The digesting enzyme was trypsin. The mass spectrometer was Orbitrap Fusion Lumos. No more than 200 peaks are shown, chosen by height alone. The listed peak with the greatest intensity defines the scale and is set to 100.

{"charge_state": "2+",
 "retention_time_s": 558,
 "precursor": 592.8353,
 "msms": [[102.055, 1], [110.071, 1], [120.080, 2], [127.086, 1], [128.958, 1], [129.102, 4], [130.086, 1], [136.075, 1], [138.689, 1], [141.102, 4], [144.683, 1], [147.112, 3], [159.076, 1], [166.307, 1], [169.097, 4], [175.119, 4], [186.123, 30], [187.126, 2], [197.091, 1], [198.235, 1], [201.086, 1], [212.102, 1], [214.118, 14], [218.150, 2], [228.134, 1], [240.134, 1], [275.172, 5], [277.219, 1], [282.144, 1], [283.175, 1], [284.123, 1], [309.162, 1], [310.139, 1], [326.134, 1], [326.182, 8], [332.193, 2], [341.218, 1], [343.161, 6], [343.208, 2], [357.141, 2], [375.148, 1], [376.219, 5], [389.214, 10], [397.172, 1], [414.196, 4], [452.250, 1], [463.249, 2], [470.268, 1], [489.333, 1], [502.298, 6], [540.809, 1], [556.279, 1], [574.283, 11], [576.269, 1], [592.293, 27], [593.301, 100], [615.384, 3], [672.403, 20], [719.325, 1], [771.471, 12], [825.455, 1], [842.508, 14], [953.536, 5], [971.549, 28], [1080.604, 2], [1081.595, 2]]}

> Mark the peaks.
102.06 imm. E; 129.10 y1-H2O; 130.09 y1-NH3; 147.11 y1; 186.12 a2; 187.13 a2 13C; 197.09 b2-NH3; 214.12 b2; 228.13 internal-GIG; 275.17 y2; 326.13 b3-NH3; 332.19 y3; 341.22 internal-GIGL; 343.16 b3; 389.21 y4; 502.30 y5; 615.38 y6; 672.40 y7; 842.51 y9; 953.54 y10-H2O; 971.55 y10

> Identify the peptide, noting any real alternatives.
NVEGIGLLGGQK, probability 0.99

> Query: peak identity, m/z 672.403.
The peak at m/z 672.403 is y7: the last 7 residues (GLLGGQK), charge 1+.